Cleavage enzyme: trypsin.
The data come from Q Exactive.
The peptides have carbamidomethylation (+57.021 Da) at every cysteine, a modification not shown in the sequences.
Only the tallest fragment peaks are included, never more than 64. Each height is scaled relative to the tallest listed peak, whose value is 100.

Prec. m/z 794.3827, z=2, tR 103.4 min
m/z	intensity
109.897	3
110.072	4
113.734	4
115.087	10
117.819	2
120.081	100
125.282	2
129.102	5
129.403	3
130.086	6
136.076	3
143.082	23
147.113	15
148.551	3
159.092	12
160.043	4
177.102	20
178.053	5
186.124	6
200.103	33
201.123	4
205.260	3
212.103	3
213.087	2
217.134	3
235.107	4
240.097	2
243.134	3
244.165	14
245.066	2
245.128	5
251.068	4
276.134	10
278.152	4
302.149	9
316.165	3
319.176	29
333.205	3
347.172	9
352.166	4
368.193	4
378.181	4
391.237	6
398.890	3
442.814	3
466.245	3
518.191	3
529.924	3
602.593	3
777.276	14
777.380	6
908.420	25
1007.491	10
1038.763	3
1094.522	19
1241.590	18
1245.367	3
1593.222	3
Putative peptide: AAGFFSVMEQELMK (confidence 0.99)
Mods: none
Formula: C71H110N16O21S2
Theoretical neutral mass: 1586.7473 Da
Precursor mass error: +2.2 ppm
Explained intensity: 66%
Residues the ladder does not order: E9-E11
Annotation:
109.897	3	unassigned
110.072	4	unassigned
113.734	4	unassigned
115.087	10	a(2)
117.819	2	unassigned
120.081	100	immonium F
125.282	2	unassigned
129.102	5	y(1)-H2O
129.403	3	unassigned
130.086	6	y(1)-NH3
136.076	3	unassigned
143.082	23	b(2)
147.113	15	y(1)
148.551	3	unassigned
159.092	12	unassigned
160.043	4	unassigned
177.102	20	unassigned
178.053	5	unassigned
186.124	6	unassigned
200.103	33	b(3)
201.123	4	unassigned
205.260	3	unassigned
212.103	3	unassigned
213.087	2	unassigned
217.134	3	unassigned
235.107	4	internal-FS
240.097	2	unassigned
243.134	3	internal-EL
244.165	14	unassigned
245.066	2	unassigned
245.128	5	unassigned
251.068	4	unassigned
276.134	10	internal-AGF
278.152	4	y(2)
302.149	9	unassigned
316.165	3	unassigned
319.176	29	a(4)
333.205	3	unassigned
347.172	9	b(4)
352.166	4	internal-GFF
368.193	4	unassigned
378.181	4	unassigned
391.237	6	y(3)
398.890	3	unassigned
442.814	3	unassigned
466.245	3	unassigned
518.191	3	internal-MEQE
529.924	3	unassigned
602.593	3	unassigned
777.276	14	unassigned
777.380	6	y(6)
908.420	25	y(7)
1007.491	10	y(8)
1038.763	3	unassigned
1094.522	19	y(9)
1241.590	18	y(10)
1245.367	3	unassigned
1593.222	3	unassigned